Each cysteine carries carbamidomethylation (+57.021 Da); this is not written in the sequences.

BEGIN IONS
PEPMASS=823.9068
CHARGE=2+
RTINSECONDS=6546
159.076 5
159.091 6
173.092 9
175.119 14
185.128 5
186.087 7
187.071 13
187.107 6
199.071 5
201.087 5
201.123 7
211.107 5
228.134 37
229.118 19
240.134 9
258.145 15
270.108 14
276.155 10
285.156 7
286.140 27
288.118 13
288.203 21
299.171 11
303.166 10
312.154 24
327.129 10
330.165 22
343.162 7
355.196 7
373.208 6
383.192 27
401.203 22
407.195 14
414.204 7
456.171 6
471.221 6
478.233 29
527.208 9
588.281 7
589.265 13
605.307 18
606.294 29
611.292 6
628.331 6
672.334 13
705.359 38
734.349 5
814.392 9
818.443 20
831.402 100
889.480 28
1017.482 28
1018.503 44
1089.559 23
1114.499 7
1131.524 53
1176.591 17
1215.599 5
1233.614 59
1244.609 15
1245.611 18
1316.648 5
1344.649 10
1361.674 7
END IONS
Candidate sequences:
1. ADVQGSAEAIVQAMEK (99%)
Modifications: none
Calculated monoisotopic mass: 1645.7981 Da
Intensity explained: 42%
Cleavages seen: 12 of 15
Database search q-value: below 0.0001
From protein: Translation initiation factor IF-2 (infB, Q5LWL4)
Position in protein: 640-655
Taxon: Ruegeria pomeroyi
Peak annotations:
m/z 159.076: a2
m/z 187.071: b2
m/z 258.145: a3
m/z 270.108: int SAE-H2O
m/z 276.155: y2
m/z 285.156: int VQG
m/z 286.140: b3
m/z 288.118: int SAE
m/z 299.171: int VQA
m/z 343.162: int DVQ
m/z 407.195: y3
m/z 471.221: b5
m/z 478.233: y4
m/z 588.281: y5-H2O
m/z 589.265: y5-NH3
m/z 606.294: y5
m/z 672.334: y13-H2O++
m/z 705.359: y6
m/z 818.443: y7
m/z 889.480: y8
m/z 1089.559: y10
m/z 1176.591: y11
m/z 1215.599: y12-H2O
m/z 1233.614: y12
m/z 1344.649: y13-NH3
m/z 1361.674: y13

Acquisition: Species listed for the study: Alteromonas macleodii and Ruegeria pomeroyi DSS-3. The proteins underwent trypsin digestion. Acquisition was done on Orbitrap Fusion.